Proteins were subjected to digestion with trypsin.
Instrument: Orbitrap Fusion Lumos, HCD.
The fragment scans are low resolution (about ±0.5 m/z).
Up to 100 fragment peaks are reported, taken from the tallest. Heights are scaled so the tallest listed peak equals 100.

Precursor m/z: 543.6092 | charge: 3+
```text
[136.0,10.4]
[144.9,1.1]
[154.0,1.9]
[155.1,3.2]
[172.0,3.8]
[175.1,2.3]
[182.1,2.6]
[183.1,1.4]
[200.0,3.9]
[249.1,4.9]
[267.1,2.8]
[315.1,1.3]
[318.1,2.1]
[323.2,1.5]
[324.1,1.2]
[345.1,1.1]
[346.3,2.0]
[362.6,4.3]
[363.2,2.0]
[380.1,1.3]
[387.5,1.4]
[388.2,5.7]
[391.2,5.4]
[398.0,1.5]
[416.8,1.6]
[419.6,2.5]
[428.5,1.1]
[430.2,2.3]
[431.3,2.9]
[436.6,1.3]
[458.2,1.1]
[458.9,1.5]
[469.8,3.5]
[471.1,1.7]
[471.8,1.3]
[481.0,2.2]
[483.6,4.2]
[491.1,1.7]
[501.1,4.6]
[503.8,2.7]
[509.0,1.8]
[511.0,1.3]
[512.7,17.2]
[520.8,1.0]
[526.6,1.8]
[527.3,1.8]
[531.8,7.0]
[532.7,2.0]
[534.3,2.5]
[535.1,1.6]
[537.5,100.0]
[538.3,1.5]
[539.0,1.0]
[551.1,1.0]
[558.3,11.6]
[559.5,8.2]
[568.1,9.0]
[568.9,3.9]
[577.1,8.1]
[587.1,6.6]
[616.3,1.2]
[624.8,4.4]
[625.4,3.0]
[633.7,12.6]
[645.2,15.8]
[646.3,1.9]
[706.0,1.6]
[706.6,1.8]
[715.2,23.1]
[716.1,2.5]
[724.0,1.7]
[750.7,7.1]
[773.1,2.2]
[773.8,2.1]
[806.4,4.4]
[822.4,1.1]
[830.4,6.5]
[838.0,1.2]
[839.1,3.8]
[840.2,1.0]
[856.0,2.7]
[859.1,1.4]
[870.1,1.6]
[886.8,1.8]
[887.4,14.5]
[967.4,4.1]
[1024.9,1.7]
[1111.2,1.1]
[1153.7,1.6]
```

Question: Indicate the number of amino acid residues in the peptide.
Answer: Residue count: 15.

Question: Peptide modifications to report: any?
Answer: No modifications to list.

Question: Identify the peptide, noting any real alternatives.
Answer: QAYIEHGGQSGLNVR
How sure: 0.99

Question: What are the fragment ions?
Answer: 136.0 [immonium Y], 172.0 [a2+], 175.1 [y1+], 200.0 [b2+], 388.2 [y3+], 391.2 [b7-H2O++], 419.6 [b8-H2O++], 483.6 [b9-H2O++], 512.7 [y10++], 537.5 [parent-H2O+++], 558.3 [y5+], 568.1 [y11-H2O++], 577.1 [y11++ or a5+], 624.8 [y12-H2O++], 633.7 [y12++], 645.2 [y6+], 646.3 [y6+ 13C], 715.2 [y13++], 750.7 [y14++], 830.4 [y8+], 887.4 [y9+], 967.4 [b9-NH3+]

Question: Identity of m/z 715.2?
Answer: For m/z 715.2, the assignment is y13++: the last 13 residues (YIEHGGQSGLNVR), charge 2+.

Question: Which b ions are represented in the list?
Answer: b2.

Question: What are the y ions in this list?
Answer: y1, y3, y5, y6, y8, y9, y10, y12, y13 and y14.